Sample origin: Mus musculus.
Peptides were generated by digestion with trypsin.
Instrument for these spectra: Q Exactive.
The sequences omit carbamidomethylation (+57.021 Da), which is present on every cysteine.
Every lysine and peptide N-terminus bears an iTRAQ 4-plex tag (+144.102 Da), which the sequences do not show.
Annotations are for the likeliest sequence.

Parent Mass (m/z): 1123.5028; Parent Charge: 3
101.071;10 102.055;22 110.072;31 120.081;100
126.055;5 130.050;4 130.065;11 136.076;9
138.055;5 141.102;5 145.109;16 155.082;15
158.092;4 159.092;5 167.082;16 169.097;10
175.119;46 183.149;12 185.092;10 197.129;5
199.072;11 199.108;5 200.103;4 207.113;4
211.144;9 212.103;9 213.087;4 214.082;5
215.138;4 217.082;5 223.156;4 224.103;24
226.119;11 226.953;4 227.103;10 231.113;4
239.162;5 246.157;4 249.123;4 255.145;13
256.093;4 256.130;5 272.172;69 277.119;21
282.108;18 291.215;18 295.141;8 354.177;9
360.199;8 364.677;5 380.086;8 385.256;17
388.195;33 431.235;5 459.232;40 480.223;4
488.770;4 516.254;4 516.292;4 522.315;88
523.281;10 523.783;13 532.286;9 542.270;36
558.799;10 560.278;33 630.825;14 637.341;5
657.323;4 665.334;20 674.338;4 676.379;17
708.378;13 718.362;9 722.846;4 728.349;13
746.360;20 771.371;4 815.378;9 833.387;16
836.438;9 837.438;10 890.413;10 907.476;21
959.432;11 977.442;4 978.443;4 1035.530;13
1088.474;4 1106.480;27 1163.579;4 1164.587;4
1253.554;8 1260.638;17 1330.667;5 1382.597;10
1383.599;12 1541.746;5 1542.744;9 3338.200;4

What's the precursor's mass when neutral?
3367.487 Da [(m/z − 1.00728) × 3].

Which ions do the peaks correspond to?
imm Q at 101.071, imm E at 102.055, imm H at 110.072, imm F at 120.081, cleaved tag at 145.109, internal PG at 155.082, y1-NH3 at 158.092, imm W at 159.092, y1 at 175.119, internal LP-CO at 183.149, internal PD-CO at 185.092, internal SE-H2O at 199.072, internal AQ at 200.103, internal LP at 211.144, internal PD at 213.087, internal SE at 217.082, internal PGA at 226.119, internal EF-CO at 249.123, y2-NH3 at 255.145, y2 at 272.172, internal EF at 277.119, internal PGAQ at 354.177, a3 at 360.199, internal PDS[Phospho] at 380.086, y3 at 385.256, b3 at 388.195, a4 at 431.235, b4 at 459.232, y4 at 522.315, a5 at 532.286, b5-H2O at 542.270, b5 at 560.278, y12++ at 630.825, y5 at 637.341, y13-H3PO4++ at 665.334, y6 at 708.378, a6 at 718.362, y14-H3PO4++ at 722.846, b6-H2O at 728.349, b6 at 746.360, y15-H3PO4++ at 771.371, b7-H2O at 815.378, b7 at 833.387, y7 at 836.438, b8 at 890.413, y8 at 907.476, b9-H2O at 959.432, b9 at 977.442, b9 isotope at 978.443, y9 at 1035.530, b10-H2O at 1088.474, b10 at 1106.480, y11 at 1163.579, y11 isotope at 1164.587, b11 at 1253.554, y12 at 1260.638, b12 at 1382.597, b12 isotope at 1383.599, y15-H3PO4 at 1541.746

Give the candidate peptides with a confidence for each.
GGEATWSGSEFEISFPDS[Phospho]PGAQAQADHLPR
Confidence: near certain
Next best: -

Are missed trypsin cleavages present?
Zero missed sites.

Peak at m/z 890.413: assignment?
The annotation at m/z 890.413 is b8, which stands for the first 8 residues (GGEATWSG), charge 1+.